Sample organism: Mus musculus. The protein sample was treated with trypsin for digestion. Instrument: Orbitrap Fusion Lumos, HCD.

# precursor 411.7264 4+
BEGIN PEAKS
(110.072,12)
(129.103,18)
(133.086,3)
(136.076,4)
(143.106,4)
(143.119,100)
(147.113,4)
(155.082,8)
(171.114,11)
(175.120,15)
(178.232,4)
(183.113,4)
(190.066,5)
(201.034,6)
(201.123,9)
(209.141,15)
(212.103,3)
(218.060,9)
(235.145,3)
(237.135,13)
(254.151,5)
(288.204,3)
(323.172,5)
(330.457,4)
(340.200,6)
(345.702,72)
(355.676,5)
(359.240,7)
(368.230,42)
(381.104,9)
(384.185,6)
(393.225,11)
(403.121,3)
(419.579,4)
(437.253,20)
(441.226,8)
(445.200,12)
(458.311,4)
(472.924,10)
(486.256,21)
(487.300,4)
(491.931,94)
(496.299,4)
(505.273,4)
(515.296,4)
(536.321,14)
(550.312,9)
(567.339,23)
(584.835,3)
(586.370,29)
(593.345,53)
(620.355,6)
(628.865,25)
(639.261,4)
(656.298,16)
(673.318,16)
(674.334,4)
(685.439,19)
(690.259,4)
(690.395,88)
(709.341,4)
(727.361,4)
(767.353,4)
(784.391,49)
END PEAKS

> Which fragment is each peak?
Imm-Y 136.076 | a2 143.119 | PG internal 155.082 | b2 171.114 | y1 175.120 | GC[Carbamidomethyl]-CO internal 190.066 | PN internal 212.103 | GC[Carbamidomethyl] internal 218.060 | PGV internal 254.151 | PNK internal 340.200 | y6++ 345.702 | y11+++ 419.579 | y3 437.253 | GC[Carbamidomethyl]AR internal 445.200 | y12+++ 472.924 | y13+++ 491.931 | RPNK internal 496.299 | y9++ 515.296 | y4 536.321 | y10-NH3++ 584.835 | y5 593.345 | y11-NH3++ 620.355 | y11++ 628.865 | y6 690.395

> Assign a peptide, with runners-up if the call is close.
GLGC[Carbamidomethyl]ARPNKPGVYVR
Probability correct: 0.99

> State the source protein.
Plasminogen (Plg, P20918), residues 783 to 797.

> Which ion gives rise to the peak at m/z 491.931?
That's y13+++ at m/z 491.931, in other words the last 13 residues (GCARPNKPGVYVR), charge 3+.

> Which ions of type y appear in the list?
y1, y3, y4, y5, y6, y9, y11, y12 and y13.

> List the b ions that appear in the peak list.
b2.